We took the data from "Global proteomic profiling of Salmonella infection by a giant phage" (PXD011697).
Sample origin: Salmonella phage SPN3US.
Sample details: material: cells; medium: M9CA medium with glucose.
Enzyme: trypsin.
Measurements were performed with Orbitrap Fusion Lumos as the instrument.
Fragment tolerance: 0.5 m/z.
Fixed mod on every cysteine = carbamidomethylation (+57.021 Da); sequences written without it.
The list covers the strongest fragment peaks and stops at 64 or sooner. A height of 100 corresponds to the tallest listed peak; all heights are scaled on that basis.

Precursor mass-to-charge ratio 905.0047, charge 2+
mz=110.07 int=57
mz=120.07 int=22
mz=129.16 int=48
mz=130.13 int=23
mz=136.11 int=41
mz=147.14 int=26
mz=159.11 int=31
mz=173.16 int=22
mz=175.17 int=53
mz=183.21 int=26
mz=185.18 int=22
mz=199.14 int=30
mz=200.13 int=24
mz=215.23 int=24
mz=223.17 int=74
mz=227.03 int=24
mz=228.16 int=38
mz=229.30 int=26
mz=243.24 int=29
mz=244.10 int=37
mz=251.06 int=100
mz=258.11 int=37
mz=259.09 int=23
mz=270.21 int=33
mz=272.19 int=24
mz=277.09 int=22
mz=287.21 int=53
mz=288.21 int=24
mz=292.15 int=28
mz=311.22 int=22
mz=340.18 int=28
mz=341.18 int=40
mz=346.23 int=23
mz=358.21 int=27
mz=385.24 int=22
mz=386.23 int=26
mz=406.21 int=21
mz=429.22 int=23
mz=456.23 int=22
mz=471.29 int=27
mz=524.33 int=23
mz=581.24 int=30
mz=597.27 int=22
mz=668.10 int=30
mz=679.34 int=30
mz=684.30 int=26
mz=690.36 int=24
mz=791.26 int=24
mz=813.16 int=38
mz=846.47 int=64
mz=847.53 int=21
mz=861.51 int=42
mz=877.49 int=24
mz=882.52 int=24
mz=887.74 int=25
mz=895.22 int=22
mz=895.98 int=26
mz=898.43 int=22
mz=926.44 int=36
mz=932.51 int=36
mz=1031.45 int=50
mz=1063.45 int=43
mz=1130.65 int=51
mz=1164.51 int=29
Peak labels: imm(Y) at 136.11; y1 at 175.17; a2 at 223.17; b2 at 251.06; b3-H2O at 346.23; y4-NH3 at 471.29; b6 at 679.34; y7 at 861.51; b8 at 877.49; parent-H2O++ at 895.98; y8 at 932.51; y9 at 1031.45; y10 at 1130.65
Hits:
#1 HILDSIVVAPYLQGQR - strong, 90%
Formula: C82H133N23O23; Calculated monoisotopic mass: 1807.9945 Da; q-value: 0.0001; Residues the ladder does not order: H1-I2, L3-I6, P10-Q15